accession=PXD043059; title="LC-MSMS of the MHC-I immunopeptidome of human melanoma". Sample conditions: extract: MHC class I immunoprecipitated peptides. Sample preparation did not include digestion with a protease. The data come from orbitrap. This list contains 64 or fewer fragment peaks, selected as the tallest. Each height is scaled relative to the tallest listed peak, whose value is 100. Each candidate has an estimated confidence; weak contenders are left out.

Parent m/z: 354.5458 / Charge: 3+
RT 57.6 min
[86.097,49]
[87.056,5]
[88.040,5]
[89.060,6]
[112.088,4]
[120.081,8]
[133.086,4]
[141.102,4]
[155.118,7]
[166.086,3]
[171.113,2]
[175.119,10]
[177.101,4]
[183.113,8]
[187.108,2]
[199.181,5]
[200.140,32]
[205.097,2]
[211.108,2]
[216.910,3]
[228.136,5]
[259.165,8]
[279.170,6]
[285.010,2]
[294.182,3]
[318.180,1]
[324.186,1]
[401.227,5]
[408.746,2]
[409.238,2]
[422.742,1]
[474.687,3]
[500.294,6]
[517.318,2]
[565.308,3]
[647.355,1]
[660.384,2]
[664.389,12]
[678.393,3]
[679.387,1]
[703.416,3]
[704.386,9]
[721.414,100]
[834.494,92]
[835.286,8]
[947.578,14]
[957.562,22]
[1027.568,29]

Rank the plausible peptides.
  NLIGFVSRR	very high

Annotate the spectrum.
L/I immonium at 86.097, a1 at 87.056, R-17 immonium at 112.088, F immonium at 120.081, internal-IG at 171.113, y1 at 175.119, internal-GF-28 at 177.101, internal-VS at 187.108, a2 at 200.140, internal-GF at 205.097, b2-17 at 211.108, b2 at 228.136, y4^2 at 259.165, internal-IGF at 318.180, b3-17 at 324.186, y3-17 at 401.227, y7-18^2 at 408.746, y7-17^2 at 409.238, y4-17 at 500.294, y4 at 517.318, y5-17 at 647.355, y5 at 664.389, y6-17 at 704.386, y6 at 721.414, y7 at 834.494, y8 at 947.578

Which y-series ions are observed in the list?
y1, y4, y5, y6, y7 and y8.

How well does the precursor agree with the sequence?
We calculate m/z 354.5453, so the error is +1.3 ppm.

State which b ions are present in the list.
b2.

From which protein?
Biliverdin reductase A (BLVRA, P53004), residues 38 to 46.